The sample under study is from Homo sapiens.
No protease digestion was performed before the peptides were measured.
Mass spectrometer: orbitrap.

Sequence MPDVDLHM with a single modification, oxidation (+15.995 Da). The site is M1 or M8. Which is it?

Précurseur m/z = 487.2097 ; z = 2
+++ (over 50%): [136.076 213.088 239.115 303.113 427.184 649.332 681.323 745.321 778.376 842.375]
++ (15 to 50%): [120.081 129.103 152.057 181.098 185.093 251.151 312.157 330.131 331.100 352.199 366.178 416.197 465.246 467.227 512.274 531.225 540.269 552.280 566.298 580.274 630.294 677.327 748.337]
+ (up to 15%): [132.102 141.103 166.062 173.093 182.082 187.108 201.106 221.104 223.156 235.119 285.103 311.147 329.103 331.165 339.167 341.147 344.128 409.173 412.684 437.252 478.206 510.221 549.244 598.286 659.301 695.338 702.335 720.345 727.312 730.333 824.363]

Modified at M8: MPDVDLHM[Oxidation]. Localization to M8 is in line with y2 at 303.113, y6 at 745.321 and y7 at 842.375; localization to M1 is not.

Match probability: 99%
Annotation:
* 201.106 = a2
* 239.115 = y2-CH4SO
* 285.103 = y2-H2O
* 303.113 = y2
* 312.157 = int. PDV
* 330.131 = int. DVD
* 344.128 = b3
* 352.199 = y3-CH4SO
* 366.178 = int. DLH
* 412.684 = y7-H2O^2
* 416.197 = y3
* 427.184 = int. PDVD
* 465.246 = int. VDLH
* 467.227 = y4-CH4SO
* 478.206 = precursor-H2O^2
* 531.225 = y4
* 540.269 = int. PDVDL
* 566.298 = y5-CH4SO
* 630.294 = y5
* 677.327 = int. PDVDLH
* 681.323 = y6-CH4SO
* 727.312 = y6-H2O
* 745.321 = y6
* 778.376 = y7-CH4SO
* 824.363 = y7-H2O
* 842.375 = y7